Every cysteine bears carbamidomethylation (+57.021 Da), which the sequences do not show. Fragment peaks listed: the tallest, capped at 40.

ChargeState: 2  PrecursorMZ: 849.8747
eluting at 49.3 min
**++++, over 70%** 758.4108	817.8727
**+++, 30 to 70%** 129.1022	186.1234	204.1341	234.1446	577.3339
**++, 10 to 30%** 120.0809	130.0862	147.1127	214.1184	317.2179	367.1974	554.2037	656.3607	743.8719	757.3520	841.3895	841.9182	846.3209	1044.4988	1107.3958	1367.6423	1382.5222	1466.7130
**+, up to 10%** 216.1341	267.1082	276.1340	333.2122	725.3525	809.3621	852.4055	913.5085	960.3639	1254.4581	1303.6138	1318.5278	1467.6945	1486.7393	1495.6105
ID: [Gln->pyro-Glu]-QSSSSRDDNM[Oxidation]FQIGK (confidence 0.99)
Mods: cyclisation to pyroglutamate on the N-terminus and oxidation on M10 | Formula: C68H107N21O28S | Monoisotopic mass: 1697.7315 Da | Source protein: Activated RNA polymerase II transcriptional coactivator p15 (SUB1, P53999) | Location: 54-68 | Species: Homo sapiens | Precursor neutral mass: 1697.735 Da | Residues the ladder does not order: Q1-D8
Annotated peaks: 147.1127 y1, 204.1341 y2, 317.2179 y3, 846.3209 b8, 960.3639 b9, 1107.3958 b10, 554.2037 b10(2+), 1254.4581 b11, 1382.5222 b12, 1495.6105 b13, 129.1022 y1-18, 130.0862 y1-17, 186.1234 y2-18, 1318.5278 b12-64, 817.8727 prec-64(2+), 120.0809 imm. F
Probable second peptide in the scan: NVSEELDRTPPEVSK (2+, m/z 850.43): 214.1184 b2, 234.1446 y2, 333.2122 y3, 656.3607 y6, 913.5085 y8, 1044.4988 b9, 1367.6423 b12, 1466.7130 b13, 1486.7393 y13

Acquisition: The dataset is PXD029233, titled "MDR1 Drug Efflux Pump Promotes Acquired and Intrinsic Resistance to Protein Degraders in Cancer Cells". In terms of species, the sample is from Homo sapiens. Sample details: strain: SUM159; material: cancer cells; resistance: MZ1-resistant; extract: total proteome. The sample was digested using trypsin. Which fragmentation method? HCD.